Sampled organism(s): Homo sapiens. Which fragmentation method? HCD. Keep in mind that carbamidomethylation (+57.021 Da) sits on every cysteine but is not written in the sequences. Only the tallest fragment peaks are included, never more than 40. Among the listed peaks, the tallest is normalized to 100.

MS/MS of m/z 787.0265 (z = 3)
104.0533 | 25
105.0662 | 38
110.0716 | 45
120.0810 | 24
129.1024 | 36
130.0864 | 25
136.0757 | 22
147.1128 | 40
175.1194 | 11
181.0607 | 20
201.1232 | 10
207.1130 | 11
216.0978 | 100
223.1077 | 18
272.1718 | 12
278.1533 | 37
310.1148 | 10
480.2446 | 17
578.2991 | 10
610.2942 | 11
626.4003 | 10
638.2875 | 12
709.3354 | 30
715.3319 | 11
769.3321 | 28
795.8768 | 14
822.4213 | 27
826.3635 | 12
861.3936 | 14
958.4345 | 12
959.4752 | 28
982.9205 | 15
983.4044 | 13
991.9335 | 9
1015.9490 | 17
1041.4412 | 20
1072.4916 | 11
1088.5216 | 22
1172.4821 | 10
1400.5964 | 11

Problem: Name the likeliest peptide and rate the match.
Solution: SQIDGHMSGQMVEHLMNSVMK (secure)

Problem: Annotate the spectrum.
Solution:
* 147.1128 = y1
* 278.1533 = y2
* 578.2991 = y5
* 709.3354 = y6
* 822.4213 = y7
* 959.4752 = y8
* 480.2446 = y8(2+)
* 1088.5216 = y9
* 795.8768 = y14(2+)
* 861.3936 = y15(2+)
* 958.4345 = y17(2+)
* 1015.9490 = y18(2+)
* 1072.4916 = y19(2+)
* 216.0978 = b2
* 638.2875 = b6
* 769.3321 = b7
* 1041.4412 = b10
* 1172.4821 = b11
* 1400.5964 = b13
* 991.9335 = b18(2+)
* 129.1024 = y1-18
* 130.0864 = y1-17
* 715.3319 = y12-17(2+)
* 982.9205 = b18-18(2+)
* 610.2942 = a6
* 310.1148 = int DGH
* 104.0533 = M immonium
* 110.0716 = H immonium